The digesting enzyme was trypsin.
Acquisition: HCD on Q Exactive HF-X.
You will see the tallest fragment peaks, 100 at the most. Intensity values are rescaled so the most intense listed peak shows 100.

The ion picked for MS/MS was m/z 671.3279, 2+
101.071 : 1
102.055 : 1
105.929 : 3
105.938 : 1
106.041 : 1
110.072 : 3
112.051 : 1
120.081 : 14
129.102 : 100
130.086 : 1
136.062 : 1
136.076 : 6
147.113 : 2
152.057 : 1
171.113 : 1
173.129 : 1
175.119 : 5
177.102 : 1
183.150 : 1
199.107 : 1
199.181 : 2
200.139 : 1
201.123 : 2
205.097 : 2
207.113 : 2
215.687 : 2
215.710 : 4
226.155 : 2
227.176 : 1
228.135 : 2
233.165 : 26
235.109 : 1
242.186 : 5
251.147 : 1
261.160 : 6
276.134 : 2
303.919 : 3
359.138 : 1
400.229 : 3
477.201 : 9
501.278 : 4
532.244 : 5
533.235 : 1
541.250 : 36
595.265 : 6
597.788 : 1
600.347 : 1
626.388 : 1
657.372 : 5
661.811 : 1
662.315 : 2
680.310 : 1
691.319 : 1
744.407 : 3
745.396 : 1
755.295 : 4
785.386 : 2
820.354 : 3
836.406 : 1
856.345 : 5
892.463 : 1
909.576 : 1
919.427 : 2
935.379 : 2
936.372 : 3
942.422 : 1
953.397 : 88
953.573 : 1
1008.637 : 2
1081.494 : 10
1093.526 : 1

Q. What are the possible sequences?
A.
* FIKPTC[+57.0215]PYC[+57.0215]R (firm, 99%)

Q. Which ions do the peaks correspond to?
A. 120.081 -> Imm-F, 136.076 -> Imm-Y, 171.113 -> internal-PT-28, 175.119 -> y1, 199.107 -> internal-PT, 226.155 -> internal-KP, 233.165 -> a2, 242.186 -> internal-IK, 261.160 -> b2, 359.138 -> internal-PTC[+57.0215], 477.201 -> y7^2+, 532.244 -> y8-18^2+, 541.250 -> y8^2+, 595.265 -> y4, 597.788 -> y9^2+, 662.315 -> prec-18^2+, 755.295 -> y5, 856.345 -> y6, 935.379 -> y7-18, 936.372 -> y7-17, 953.397 -> y7, 1081.494 -> y8

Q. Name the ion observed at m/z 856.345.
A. The peak at m/z 856.345 is the ion y6, which here means the last 6 residues (TCPYCR), charge 1+.

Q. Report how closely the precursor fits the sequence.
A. The calculated value is m/z 671.3258, and the resulting error is +3.2 ppm.

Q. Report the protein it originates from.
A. Glutaredoxin-1 (Glrx, Q9QUH0), residues 18 to 27 (shared; other genes: 1).